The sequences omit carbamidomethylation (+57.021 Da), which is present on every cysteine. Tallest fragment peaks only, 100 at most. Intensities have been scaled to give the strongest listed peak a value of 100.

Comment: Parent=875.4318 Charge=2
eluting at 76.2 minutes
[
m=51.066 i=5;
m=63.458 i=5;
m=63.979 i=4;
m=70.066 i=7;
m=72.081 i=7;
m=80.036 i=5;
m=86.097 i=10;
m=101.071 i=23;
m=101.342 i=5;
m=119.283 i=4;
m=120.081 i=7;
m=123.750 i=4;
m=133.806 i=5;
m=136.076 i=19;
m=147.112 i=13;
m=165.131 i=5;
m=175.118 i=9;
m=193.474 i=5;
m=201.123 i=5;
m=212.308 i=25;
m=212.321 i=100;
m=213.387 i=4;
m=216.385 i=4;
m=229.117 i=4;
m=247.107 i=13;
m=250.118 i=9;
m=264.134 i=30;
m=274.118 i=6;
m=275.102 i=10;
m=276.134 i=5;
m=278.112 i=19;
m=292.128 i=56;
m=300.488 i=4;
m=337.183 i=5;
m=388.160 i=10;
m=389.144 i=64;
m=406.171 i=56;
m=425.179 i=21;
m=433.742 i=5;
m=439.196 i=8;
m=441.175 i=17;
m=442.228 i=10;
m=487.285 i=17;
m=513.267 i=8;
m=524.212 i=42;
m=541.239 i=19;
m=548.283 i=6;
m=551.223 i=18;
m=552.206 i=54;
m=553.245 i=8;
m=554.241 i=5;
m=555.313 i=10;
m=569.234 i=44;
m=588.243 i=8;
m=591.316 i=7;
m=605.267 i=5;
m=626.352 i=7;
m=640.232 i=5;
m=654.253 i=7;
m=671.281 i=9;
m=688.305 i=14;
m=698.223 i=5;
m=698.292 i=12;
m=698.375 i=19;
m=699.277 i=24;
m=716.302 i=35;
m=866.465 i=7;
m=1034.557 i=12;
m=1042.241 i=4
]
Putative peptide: QYNYFPAPAPNPSGVK, 99%
Modifications: none
Chemical formula: C82H116N20O23
Monoisotopic mass: 1748.8522 Da
Intensity explained: 65%
From protein: AMP-binding protein (CNAG_06433, J9VYY9)
Location: 102-117
Order taken from the database: Q1-Y2, P6-A7, P8-A9, P10-N11, P12-V15
Labelled peaks:
- 70.066: imm(P)
- 72.081: imm(V)
- 101.071: a(1)
- 120.081: imm(F)
- 136.076: imm(Y)
- 147.112: y(1)
- 250.118: internal-YN-CO
- 264.134: a(2)
- 274.118: b(2)-H2O
- 275.102: b(2)-NH3
- 278.112: internal-YN
- 292.128: b(2)
- 337.183: internal-PAPA
- 388.160: b(3)-H2O
- 389.144: b(3)-NH3
- 406.171: b(3)
- 425.179: internal-NYF
- 433.742: y(9)^2
- 441.175: internal-YNY
- 487.285: y(5)
- 541.239: a(4)
- 548.283: internal-PAPAPN
- 551.223: b(4)-H2O
- 552.206: b(4)-NH3
- 569.234: b(4)
- 588.243: internal-YNYF
- 591.316: y(12)^2
- 688.305: a(5)
- 698.292: b(5)-H2O
- 698.375: y(7)
- 699.277: b(5)-NH3
- 716.302: b(5)
- 866.465: y(9)
- 1034.557: y(11)

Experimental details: The sample was obtained from Cryptococcus neoformans VNI. Conditions of this sample: strain: clinical isolate 2807 (VNI); material: cytoplasmic protein extract of yeast cells; medium: minimal medium. Digested with trypsin. The measurements were made on Q Exactive HF.